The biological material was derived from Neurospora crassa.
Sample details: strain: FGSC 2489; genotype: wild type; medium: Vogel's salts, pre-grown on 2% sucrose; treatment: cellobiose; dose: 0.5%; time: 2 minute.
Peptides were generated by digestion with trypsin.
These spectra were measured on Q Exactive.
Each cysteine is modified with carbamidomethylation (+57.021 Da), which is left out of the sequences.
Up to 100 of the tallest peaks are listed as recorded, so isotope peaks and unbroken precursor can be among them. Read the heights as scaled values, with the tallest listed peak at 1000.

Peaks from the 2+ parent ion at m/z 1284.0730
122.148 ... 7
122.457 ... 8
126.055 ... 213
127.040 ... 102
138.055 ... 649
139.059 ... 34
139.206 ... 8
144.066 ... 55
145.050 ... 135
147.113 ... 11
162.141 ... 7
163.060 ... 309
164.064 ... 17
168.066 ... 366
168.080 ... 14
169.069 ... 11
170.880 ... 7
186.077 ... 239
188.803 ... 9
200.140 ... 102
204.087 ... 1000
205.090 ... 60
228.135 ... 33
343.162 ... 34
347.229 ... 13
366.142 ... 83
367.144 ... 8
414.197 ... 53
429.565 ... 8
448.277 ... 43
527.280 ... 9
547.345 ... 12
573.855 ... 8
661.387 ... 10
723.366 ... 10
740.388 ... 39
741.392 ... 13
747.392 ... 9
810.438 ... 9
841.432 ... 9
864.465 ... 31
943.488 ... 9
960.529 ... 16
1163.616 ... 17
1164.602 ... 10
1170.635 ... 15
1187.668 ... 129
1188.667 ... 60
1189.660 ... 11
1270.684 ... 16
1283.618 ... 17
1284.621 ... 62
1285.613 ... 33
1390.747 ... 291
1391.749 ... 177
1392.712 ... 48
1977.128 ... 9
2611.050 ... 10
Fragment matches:
- 204.087: ox HexNAc
- 138.055: ox HexNAc fragment
- 168.066: ox HexNAc-2H2O
- 1390.747: Y1
- 186.077: ox HexNAc-H2O
- 1391.749: Y1 iso1
- 1187.668: Y0
- 200.140: a2
- 366.142: ox HexHexNAc
- 205.090: ox HexNAc iso1
- 1188.667: Y0 iso1
- 144.066: ox HexNAc fragment
- 414.197: b4
- 448.277: y4
- 740.388: b7
- 139.059: ox HexNAc fragment iso1
- 343.162: b3
- 228.135: b2
- 960.529: y9
- 741.392: b7 iso1
- 347.229: y3
- 547.345: y5
- 147.113: y1
- 169.069: ox HexNAc-2H2O iso1
- 1189.660: Y0 iso2
- 661.387: y6
- 723.366: b7-NH3
- 367.144: ox HexHexNAc iso1
Suggested sequence: NIDAIN(+1378.48)VTSIK at M+1
Posterior probability: 90%
Could also be: none in contention
Calculated mass: 2565.1314 Da | Bond coverage: 8 of 10 | Protein match: Clock-controlled gene-15 (ccg-15, Q1K6S6) | Measured neutral mass: 2566.131 Da (M+1 peak)